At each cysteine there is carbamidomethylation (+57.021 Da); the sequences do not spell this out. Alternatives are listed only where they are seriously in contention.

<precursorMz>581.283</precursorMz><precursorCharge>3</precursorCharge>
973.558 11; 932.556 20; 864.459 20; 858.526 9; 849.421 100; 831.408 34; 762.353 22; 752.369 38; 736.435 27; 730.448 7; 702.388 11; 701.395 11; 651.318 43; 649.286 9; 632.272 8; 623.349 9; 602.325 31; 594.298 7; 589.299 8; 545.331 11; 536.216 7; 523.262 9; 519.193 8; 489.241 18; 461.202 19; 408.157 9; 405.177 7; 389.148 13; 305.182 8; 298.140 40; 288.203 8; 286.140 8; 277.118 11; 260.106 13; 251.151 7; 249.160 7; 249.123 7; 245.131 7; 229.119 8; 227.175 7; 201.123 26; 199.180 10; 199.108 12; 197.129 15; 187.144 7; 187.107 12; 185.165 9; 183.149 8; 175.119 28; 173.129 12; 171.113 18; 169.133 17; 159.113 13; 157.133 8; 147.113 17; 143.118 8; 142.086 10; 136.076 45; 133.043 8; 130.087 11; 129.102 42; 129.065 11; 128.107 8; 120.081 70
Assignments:
175.119 y1
523.262 y4
594.298 y5
651.318 y6
752.369 y7
849.421 y8
260.106 b2
389.148 b3
536.216 b4
831.408 y8-H2O
519.193 b4-NH3
405.177 int. QEF
408.157 int. EFM
120.081 imm. F
Peptide: MQEFMLLPTGASNFR
ID confidence: 99%
Formula: C77H120N20O22S2
Share of listed intensity explained: 36%
Neutral mass: 1740.827 Da
Termini: one end was not made by the enzyme
Order taken from the database: M1-Q2, M5-L7, S12-F14

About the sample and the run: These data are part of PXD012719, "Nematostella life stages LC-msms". The sample derives from Nematostella vectensis. Digestion was done with trypsin. Acquired on Q Exactive. These are deconvoluted peaks, so an ion of higher charge, the precursor included, can appear at its 1+ m/z.